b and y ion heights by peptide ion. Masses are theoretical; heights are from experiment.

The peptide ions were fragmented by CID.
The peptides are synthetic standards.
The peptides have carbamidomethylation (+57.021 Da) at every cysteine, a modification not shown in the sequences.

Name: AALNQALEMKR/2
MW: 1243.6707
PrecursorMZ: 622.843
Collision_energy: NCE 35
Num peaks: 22
175.119 15 y1
256.166 50 b3
303.214 79 y2
370.208 79 b4
374.213 14 y6++
434.254 353 y3
438.242 105 y7++
495.263 537 y8++
498.267 89 b5
551.805 999 y9++
563.297 429 y4
569.304 113 b6
587.324 334 y10++
676.381 439 y5
682.388 39 b7
747.418 659 y6
811.431 66 b8
875.477 343 y7
942.471 49 b9
989.520 353 y8
1070.566 48 b10
1102.604 61 y9

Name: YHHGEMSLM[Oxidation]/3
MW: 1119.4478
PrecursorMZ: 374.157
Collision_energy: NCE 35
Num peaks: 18
151.068 1 b2++
166.053 185 y1
248.109 2 b4++
279.137 7 y2
301.130 4 b2
366.169 10 y3
378.150 3 b6++
410.670 1 y7++
421.666 42 b7++
438.188 11 b3
478.208 999 b8++
495.210 7 b4
497.210 3 y4
624.253 1 b5
626.252 1 y5
755.293 2 b6
820.333 1 y7
842.325 6 b7

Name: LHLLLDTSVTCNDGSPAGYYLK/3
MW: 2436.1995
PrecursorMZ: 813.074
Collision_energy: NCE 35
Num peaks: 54
239.163 3 b4++
251.150 20 b2
260.197 70 y2
322.176 11 y5++
353.218 4 b6++
364.234 87 b3
403.742 8 b7++
406.221 347 y7++
423.260 612 y3
447.258 19 b8++
449.737 23 y8++
477.318 84 b4
478.248 41 y9++
496.792 27 b9++
547.316 120 b10++
586.324 154 y4
590.402 190 b5
592.783 87 y11++
627.332 156 b11++
643.345 583 y5
672.798 406 y12++
684.353 219 b12++
705.429 157 b6
714.382 317 y6
723.322 840 y13++
741.867 999 b13++
770.377 330 b14++
772.856 101 y14++
806.477 185 b7
862.420 19 b16++
866.896 76 y16++
893.509 141 b8
897.938 923 b17++
898.467 759 y8
924.409 83 y17++
955.488 810 y9
980.951 30 y18++
992.578 316 b9
1007.981 602 b19++
1037.494 82 y19++
1070.515 334 y10
1089.512 412 b20++
1093.625 248 b10
1094.036 248 y20++
1184.558 327 y11
1253.656 72 b11
1344.589 140 y12
1367.699 16 b12
1445.637 107 y13
1482.726 10 b13
1539.747 16 b14
1544.705 10 y14
1626.779 89 b15
1794.869 6 b17

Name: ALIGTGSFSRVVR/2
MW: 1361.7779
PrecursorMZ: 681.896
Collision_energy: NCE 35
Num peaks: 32
185.128 1 b2
274.187 70 y2
298.213 58 b3
355.234 69 b4
373.256 190 y3
382.232 63 y6++
425.748 41 y7++
454.259 122 y8++
456.282 29 b5
495.772 96 b10++
504.783 107 y9++
513.303 35 b6
529.357 49 y4
533.294 320 y10++
545.306 35 b11++
589.836 678 y11++
594.840 30 b12++
600.335 81 b7
616.389 90 y5
646.378 215 y12++
747.404 108 b8
763.457 63 y6
834.436 146 b9
850.489 53 y7
907.511 130 y8
990.537 170 b10
1008.559 61 y9
1065.580 194 y10
1089.605 154 b11
1178.664 44 y11
1188.674 999 b12
1291.748 1 y12

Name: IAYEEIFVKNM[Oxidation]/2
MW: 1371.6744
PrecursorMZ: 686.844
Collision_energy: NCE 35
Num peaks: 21
280.096 303 y2
348.192 35 b3
408.191 981 y3
477.234 73 b4
507.260 447 y4
513.252 5 y8++
547.300 3 b9++
594.784 184 y9++
606.277 244 b5
630.302 24 y10++
654.328 732 y5
719.361 375 b6
767.412 266 y6
866.429 361 b7
896.455 179 y7
965.498 999 b8
1025.497 115 y8
1093.593 208 b9
1188.561 77 y9
1207.636 134 b10
1259.598 11 y10

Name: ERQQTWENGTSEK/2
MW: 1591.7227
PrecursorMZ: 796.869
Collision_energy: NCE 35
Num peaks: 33
276.155 75 y2
286.151 165 b2
318.153 8 y6++
363.187 269 y3
414.210 34 b3
415.201 52 b6++
464.235 85 y4
475.714 18 y8++
521.257 356 y5
526.238 34 y9++
536.744 13 b8++
542.268 194 b4
565.255 50 b9++
590.267 103 y10++
615.779 25 b10++
635.299 846 y6
643.316 383 b5
654.297 11 y11++
659.295 15 b11++
723.816 82 b12++
732.347 951 y12++
764.342 474 y7
829.395 474 b6
950.421 398 y8
958.438 999 b7
1051.469 276 y9
1072.481 384 b8
1129.502 175 b9
1179.528 36 y10
1230.550 267 b10
1307.586 107 y11
1317.582 144 b11
1446.624 296 b12

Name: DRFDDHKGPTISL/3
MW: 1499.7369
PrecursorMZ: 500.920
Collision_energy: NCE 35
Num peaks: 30
210.106 1 b3++
219.134 279 y2
267.619 1 b4++
272.135 5 b2
325.132 5 b5++
332.218 9 y3
358.221 1 y7++
393.662 52 b6++
419.204 226 b3
426.751 85 y8++
433.266 25 y4
457.709 275 b7++
484.264 498 y9++
486.220 191 b8++
530.318 13 y5
534.231 327 b4
585.270 142 b10++
587.340 45 y6
615.312 6 y11++
641.812 999 b11++
649.258 128 b5
685.328 578 b12++
693.362 1 y12++
715.435 54 y7
786.317 49 b6
852.494 9 y8
914.411 5 b7
967.521 1 y9
971.433 1 b8
1169.533 1 b10

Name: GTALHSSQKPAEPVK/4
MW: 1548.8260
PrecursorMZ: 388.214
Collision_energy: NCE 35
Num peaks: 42
147.113 6 y1
159.076 45 b2
172.121 1 y3++
230.114 1 b3
240.632 3 b5++
246.181 1 y2
256.825 1 y7+++
272.160 1 y5++
284.148 1 b6++
320.687 20 y6++
327.664 1 b7++
336.514 1 b10+++
343.198 15 b4
343.234 15 y3
357.533 13 y10+++
360.193 3 b11+++
384.734 1 y7++
391.693 4 b8++
403.207 29 b12+++
403.219 29 y11+++
435.558 7 b13+++
440.914 85 y12+++
448.764 7 y8++
455.741 1 b9++
464.593 999 y13+++
468.581 15 b14+++
472.277 2 y4
480.257 1 b5
492.280 14 y9++
498.275 7 y14+++
504.267 1 b10++
535.796 38 y10++
539.786 1 b11++
543.314 5 y5
567.289 1 b6
604.307 9 b12++
604.325 9 y11++
640.366 9 y6
652.833 1 b13++
702.367 1 b14++
768.461 1 y7
782.379 1 b8

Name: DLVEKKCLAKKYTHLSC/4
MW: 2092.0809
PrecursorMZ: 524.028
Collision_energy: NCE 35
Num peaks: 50
179.048 7 y1
229.118 388 b2
238.478 2 b6+++
258.615 11 y4++
266.081 211 y2
291.821 2 b7+++
293.166 6 b5++
303.481 1 y7+++
328.187 78 b3
329.516 19 b8+++
346.180 3 y8+++
353.195 5 b9+++
357.213 18 b6++
390.671 8 y6++
395.894 6 b10+++
407.553 5 y10+++
438.592 68 b11+++
454.718 50 y7++
457.229 36 b4
503.595 49 y12+++
516.224 1 y4
529.289 19 b9++
554.284 42 y9++
589.308 405 y14+++
593.337 179 b10++
610.010 728 b15+++
617.271 999 y5
657.384 34 b11++
660.025 60 y16+++
690.842 130 y11++
713.419 59 b6
738.916 9 b12++
754.889 111 y12++
780.334 86 y6
789.440 9 b13++
818.937 124 y13++
857.969 16 b14++
873.450 5 b7
883.458 24 y14++
908.429 31 y7
914.511 1 b15++
932.992 2 y15++
986.534 4 b8
989.534 1 y16++
1036.524 4 y8
1057.571 8 b9
1107.562 1 y9
1185.666 1 b10
1220.646 1 y10
1380.676 1 y11

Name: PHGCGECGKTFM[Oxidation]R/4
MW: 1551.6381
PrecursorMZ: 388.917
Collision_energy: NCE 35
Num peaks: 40
118.063 1 b2++
175.119 10 y1
226.589 21 b4++
235.115 56 y3++
235.119 56 b2
252.467 4 y6+++
255.100 35 b5++
285.639 17 y4++
292.140 35 b3
305.811 259 y7+++
319.621 272 b6++
322.154 25 y2
328.466 19 b9+++
348.825 9 y8+++
349.686 18 y5++
362.148 90 b10+++
367.832 23 y9+++
378.197 263 y6++
399.637 48 b7++
411.171 4 b11+++
421.176 16 y10+++
452.171 77 b4
458.212 999 y7++
460.183 36 b12+++
469.223 23 y3
485.869 6 y12+++
492.195 27 b9++
509.193 78 b5
522.734 47 y8++
542.719 81 b10++
551.244 86 y9++
570.270 21 y4
616.253 1 b11++
631.260 1 y10++
638.235 40 b6
659.771 1 y11++
698.365 1 y5
755.387 1 y6
855.287 1 b8
915.418 1 y7

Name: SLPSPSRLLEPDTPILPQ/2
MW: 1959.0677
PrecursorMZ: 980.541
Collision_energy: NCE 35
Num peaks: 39
298.176 3 b3
357.213 38 y3
385.208 4 b4
470.297 4 y4
476.285 1 b9++
482.261 4 b5
567.350 71 y5
569.293 11 b6
589.332 2 b11++
668.398 37 y6
696.398 11 y12++
697.370 7 b13++
725.394 16 b7
745.896 13 b14++
783.425 5 y7
788.441 111 y14++
802.438 67 b15++
831.957 11 y15++
838.478 25 b8
858.980 446 b16++
880.477 999 y8
880.483 999 y16++
907.507 84 b17++
951.562 78 b9
1009.520 27 y9
1080.605 475 b10
1122.604 15 y10
1177.658 7 b11
1235.688 6 y11
1292.684 56 b12
1391.789 3 y12
1393.732 108 b13
1478.821 4 y13
1490.785 2 b14
1575.874 16 y14
1603.869 64 b15
1662.906 2 y15
1716.953 463 b16
1759.959 4 y16

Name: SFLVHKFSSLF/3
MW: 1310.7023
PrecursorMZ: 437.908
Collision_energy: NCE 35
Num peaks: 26
166.086 279 y1
235.108 175 b2
279.170 15 y2
292.663 7 b5++
348.192 54 b3
356.711 2 b6++
364.703 11 y6++
366.202 16 y3
433.232 1 y7++
447.260 24 b4
453.234 1 y4
473.761 12 b8++
482.766 79 y8++
517.277 30 b9++
539.308 675 y9++
573.819 999 b10++
584.319 16 b5
600.303 10 y5
612.842 99 y10++
712.414 5 b6
728.398 15 y6
859.482 3 b7
865.457 4 y7
946.515 2 b8
964.525 2 y8
1033.547 1 b9

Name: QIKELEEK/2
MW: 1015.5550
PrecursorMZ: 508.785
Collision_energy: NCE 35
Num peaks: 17
147.113 40 y1
242.150 96 b2
250.147 3 b4++
276.155 999 y2
324.166 18 y5++
370.245 31 b3
371.211 31 b6++
388.213 78 y6++
405.198 95 y3
435.732 109 b7++
518.282 145 y4
612.372 49 b5
647.325 233 y5
741.414 810 b6
775.420 593 y6
870.457 182 b7
888.504 96 y7